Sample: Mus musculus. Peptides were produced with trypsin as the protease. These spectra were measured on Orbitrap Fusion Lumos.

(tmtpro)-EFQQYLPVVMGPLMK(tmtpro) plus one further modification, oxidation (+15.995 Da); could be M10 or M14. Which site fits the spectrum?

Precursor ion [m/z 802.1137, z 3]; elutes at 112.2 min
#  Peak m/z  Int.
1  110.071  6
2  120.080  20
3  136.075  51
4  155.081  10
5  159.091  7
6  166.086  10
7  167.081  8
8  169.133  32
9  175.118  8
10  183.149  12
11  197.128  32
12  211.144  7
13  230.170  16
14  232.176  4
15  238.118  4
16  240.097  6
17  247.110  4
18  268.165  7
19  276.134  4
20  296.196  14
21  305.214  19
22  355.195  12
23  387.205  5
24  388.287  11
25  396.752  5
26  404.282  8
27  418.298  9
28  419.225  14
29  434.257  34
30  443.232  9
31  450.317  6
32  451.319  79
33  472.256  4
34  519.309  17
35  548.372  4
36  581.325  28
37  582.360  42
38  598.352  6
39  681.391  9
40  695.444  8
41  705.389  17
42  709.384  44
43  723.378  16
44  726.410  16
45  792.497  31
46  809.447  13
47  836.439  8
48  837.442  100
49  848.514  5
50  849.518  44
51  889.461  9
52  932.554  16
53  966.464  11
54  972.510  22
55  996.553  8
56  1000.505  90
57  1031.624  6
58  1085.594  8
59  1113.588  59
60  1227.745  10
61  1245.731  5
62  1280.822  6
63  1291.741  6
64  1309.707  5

Placement on M10 fits y2 at 582.360, y4 at 792.497 and y5 at 849.518; placement on M14 does not. Result: site M10, (tmtpro)-EFQQYLPVVM(ox)GPLMK(tmtpro).

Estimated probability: 99%
Peaks accounted for:
120.08 → imm. F
136.08 → imm. Y
155.08 → internal GP
169.13 → internal PV-CO
183.15 → internal LP-CO
197.13 → internal PV
211.14 → internal LP
247.11 → internal VM(ox)
268.17 → internal GPL
276.13 → internal FQ
296.20 → internal PVV
305.21 → cleaved tag
396.75 → y4++
434.26 → b1
443.23 → internal PVVM(ox)
451.32 → y1
581.33 → b2
582.36 → y2
681.39 → a3
695.44 → y3
709.38 → b3
792.50 → y4
809.45 → a4
837.44 → b4
849.52 → y5
932.55 → y6-CH4SO
972.51 → a5
996.55 → y6
1000.51 → b5
1031.62 → y7-CH4SO
1085.59 → a6
1113.59 → b6
1227.75 → y9-CH4SO
1291.74 → y9
1309.71 → b8